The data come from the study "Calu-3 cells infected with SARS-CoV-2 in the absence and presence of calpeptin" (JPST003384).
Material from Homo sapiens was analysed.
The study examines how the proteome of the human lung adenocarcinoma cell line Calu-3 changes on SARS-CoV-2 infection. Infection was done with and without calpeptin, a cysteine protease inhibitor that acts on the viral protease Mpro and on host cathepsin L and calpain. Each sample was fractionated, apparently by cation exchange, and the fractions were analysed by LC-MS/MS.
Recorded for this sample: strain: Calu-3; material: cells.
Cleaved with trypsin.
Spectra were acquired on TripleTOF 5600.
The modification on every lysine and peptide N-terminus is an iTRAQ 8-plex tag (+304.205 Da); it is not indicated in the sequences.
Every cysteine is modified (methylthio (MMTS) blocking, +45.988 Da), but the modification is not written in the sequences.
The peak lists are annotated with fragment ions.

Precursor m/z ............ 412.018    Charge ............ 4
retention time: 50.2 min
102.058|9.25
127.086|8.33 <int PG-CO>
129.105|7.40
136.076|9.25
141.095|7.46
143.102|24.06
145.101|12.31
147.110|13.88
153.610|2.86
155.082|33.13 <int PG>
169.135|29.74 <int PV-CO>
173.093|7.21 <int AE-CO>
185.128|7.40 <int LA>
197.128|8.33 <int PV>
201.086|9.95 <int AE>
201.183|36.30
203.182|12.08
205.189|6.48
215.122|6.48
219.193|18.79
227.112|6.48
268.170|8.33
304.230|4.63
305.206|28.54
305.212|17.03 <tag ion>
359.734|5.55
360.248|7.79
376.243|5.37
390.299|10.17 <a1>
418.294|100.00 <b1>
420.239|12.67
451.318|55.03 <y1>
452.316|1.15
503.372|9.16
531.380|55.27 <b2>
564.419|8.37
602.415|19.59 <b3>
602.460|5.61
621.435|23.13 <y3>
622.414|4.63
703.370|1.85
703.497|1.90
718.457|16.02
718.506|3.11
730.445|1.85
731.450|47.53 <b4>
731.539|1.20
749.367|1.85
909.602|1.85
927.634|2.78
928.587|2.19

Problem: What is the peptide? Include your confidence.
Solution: LLAEPVPGIK
Conf.: high, 99%